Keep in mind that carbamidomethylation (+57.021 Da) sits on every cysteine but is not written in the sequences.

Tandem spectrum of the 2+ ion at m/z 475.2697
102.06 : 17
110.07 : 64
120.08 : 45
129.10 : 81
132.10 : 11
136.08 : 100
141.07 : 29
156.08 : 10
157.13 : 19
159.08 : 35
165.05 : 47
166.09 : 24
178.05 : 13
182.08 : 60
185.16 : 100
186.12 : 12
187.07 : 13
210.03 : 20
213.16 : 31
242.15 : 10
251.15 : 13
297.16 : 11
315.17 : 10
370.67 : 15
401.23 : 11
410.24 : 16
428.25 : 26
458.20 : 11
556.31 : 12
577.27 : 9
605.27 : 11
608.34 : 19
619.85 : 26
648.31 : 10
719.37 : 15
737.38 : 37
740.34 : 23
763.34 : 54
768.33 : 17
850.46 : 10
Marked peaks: 182.08 is y1 | 608.34 is y5 | 737.38 is y6 | 850.46 is y7 | 213.16 is b2 | 719.37 is y6-H2O | 185.16 is a2 | 297.16 is internal-EGK-H2O | 315.17 is internal-EGK | 428.25 is internal-LEGK | 102.06 is immonium E | 136.08 is immonium Y
Candidates: {"VLEGKIQY": 0.99}
Monoisotopic mass: 948.5280 Da
Error: -3.4 ppm
Bonds covered: 4 of 7
Protein match: Prostaglandin reductase 1 (PTGR1, Q14914)
Protein positions: 291-298
Protein's organism: Homo sapiens
Observed mass: 948.525 Da

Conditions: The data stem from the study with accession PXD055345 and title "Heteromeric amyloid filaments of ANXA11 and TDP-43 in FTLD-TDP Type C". Taxonomy: Homo sapiens. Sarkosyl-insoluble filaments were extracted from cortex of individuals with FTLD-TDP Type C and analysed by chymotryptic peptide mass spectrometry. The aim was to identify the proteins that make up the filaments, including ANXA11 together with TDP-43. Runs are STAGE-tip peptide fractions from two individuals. Recorded for this sample: material: prefrontal cortex, sarkosyl-insoluble filament extract; clinical group: FTLD-TDP type C; extract: sarkosyl-insoluble, chymotrypsin digest; fraction: 3. Proteins were cut into peptides with chymotrypsin. The measurements used Q Exactive Plus as the mass spectrometer and HCD for fragmentation.